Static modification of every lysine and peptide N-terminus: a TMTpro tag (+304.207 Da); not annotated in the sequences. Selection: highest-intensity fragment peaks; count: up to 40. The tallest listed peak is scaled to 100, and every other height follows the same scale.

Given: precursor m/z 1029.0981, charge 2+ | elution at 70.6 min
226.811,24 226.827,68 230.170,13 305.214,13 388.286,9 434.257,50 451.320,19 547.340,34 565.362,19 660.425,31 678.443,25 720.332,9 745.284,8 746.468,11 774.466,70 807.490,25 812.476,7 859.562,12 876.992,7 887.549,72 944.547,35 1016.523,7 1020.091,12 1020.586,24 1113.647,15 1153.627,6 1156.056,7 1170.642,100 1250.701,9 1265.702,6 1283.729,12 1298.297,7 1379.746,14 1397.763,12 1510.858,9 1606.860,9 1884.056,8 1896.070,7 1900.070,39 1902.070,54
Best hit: EILNLPEHELNK
Match probability: 0.99
Modified residues: only the fixed ones | Mass error: +0.1 ppm | Bond coverage: 10 of 11 | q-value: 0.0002 | Measured neutral mass: 2056.182 Da | Stretches of unproven order: P6-E7
Explained peaks: intact tag 305.214, b1 434.257, y1 451.320, b2 547.340, y2 565.362, b3 660.425, y3 678.443, int. PEHELN 720.332, a4 746.468, b4 774.466, y4 807.490, y11++ 812.476, a5 859.562, b5 887.549, y5 944.547, p-H2O++ 1020.091, p-NH3++ 1020.586, b7 1113.647, y7-NH3 1153.627, y7 1170.642, b8 1250.701, y8 1283.729, b9 1379.746, y9 1397.763, y10 1510.858, b11 1606.860

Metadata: Enzymatic digestion was performed using trypsin. Source instrument: Orbitrap Fusion Lumos.